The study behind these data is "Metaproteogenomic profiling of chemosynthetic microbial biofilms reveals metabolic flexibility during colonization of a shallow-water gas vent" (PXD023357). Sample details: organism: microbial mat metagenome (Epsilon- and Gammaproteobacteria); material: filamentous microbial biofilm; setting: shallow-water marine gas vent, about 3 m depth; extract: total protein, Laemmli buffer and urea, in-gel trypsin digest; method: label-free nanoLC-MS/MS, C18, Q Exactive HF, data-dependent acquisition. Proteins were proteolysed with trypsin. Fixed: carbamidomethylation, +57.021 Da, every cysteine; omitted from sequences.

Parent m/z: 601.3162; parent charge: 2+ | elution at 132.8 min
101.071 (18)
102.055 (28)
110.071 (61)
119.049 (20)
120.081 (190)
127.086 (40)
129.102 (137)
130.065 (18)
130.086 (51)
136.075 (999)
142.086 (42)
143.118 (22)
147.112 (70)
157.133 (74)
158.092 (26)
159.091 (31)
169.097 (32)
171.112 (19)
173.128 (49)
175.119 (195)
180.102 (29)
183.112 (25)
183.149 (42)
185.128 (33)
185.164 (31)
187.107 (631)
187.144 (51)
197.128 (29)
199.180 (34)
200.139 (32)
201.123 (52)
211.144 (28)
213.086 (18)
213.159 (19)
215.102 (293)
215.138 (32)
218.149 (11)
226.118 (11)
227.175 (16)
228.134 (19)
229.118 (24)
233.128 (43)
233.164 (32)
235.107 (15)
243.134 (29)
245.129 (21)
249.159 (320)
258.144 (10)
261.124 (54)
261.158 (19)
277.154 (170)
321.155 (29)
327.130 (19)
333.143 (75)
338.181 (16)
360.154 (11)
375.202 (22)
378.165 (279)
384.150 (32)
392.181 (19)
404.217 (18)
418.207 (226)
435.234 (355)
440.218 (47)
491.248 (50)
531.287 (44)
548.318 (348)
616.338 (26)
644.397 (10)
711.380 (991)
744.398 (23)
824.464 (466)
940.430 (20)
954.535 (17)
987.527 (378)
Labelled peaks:
175.12 y1+
338.18 y2+
435.23 y3+
548.32 y4+
711.38 y5+
824.46 y6+
987.53 y7+
215.10 b2+
378.17 b3+
491.25 b4+
158.09 y1-NH3+
321.16 y2-NH3+
418.21 y3-NH3+
531.29 y4-NH3+
360.15 b3-H2O+
187.11 a2+
183.15 LP-CO internal
211.14 LP internal
233.13 PY-CO internal
249.16 YL-CO internal
261.12 PY internal
277.15 YL internal
440.22 YLY internal
136.08 imm(Y)
Proposed peptide: DVYLYLPYR
Certainty: 0.99
Alternatives: none found
Modified residues: none
Elemental formula: C59H84N12O15
Precursor error: -0.1 ppm
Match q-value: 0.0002
Residues the ladder does not order: D1-V2